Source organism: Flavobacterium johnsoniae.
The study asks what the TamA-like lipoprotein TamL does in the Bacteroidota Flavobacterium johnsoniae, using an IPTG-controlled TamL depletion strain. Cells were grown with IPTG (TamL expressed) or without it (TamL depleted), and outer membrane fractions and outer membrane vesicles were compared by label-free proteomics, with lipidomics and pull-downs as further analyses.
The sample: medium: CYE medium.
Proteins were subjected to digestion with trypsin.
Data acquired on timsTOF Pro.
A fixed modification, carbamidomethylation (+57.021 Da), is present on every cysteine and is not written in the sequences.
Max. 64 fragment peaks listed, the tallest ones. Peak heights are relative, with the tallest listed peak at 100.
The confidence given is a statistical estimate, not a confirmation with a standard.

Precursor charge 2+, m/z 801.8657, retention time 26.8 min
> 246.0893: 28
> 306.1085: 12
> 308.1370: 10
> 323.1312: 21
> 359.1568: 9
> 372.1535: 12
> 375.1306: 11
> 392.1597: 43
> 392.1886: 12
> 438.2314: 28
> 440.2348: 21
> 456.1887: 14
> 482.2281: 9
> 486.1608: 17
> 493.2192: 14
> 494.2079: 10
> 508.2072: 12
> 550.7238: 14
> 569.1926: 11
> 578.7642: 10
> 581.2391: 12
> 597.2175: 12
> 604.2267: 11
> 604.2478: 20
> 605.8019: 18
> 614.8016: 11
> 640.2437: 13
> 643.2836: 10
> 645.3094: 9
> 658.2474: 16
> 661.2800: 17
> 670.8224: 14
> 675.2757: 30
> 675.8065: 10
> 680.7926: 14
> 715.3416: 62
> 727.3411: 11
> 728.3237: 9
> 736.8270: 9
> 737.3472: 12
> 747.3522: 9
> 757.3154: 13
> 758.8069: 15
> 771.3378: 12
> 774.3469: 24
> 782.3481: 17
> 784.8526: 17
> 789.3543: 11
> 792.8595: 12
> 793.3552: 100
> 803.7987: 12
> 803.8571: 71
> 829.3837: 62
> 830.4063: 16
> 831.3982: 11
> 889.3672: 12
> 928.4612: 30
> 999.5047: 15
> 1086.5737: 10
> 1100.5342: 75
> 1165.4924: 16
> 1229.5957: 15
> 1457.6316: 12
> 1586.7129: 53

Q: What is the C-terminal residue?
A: Lysine, symbol K.

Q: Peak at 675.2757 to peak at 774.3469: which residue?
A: The peaks are 99.0712 apart, matching valine (V) with residue mass 99.0684.

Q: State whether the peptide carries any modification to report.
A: None to report.

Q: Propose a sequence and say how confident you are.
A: MNEQTAVNNYYQK
Confidence: 99%

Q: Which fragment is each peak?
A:
- p-NH3++, 793.3552
- y_9, 1100.5342
- y_5, 715.3416
- y_6, 829.3837
- b_6, 675.2757
- y_7, 928.4612
- b_2, 246.0893
- y_3, 438.2314
- b_7, 774.3469
- b_5, 604.2478
- y_10-H2O++, 605.8019
- b_4-NH3, 486.1608
- b_10, 1165.4924
- b_6-NH3, 658.2474
- y_8, 999.5047
- b_7-NH3, 757.3154
- p-H2O++, 792.8595
- internal-NEQ, 372.1535
- b_3, 375.1306
- y_12-H2O++, 727.3411
- y_10++, 614.8016
- internal-EQT, 359.1568

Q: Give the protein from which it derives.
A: Amidinotransferase (SAMN05444388_103355, A0A1M5L6I0), residues 18 to 30; the same sequence is also encoded elsewhere (other genes: 1).

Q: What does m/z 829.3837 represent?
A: At m/z 829.3837: y_6, corresponding to the last 6 residues (NNYYQK), charge 1+.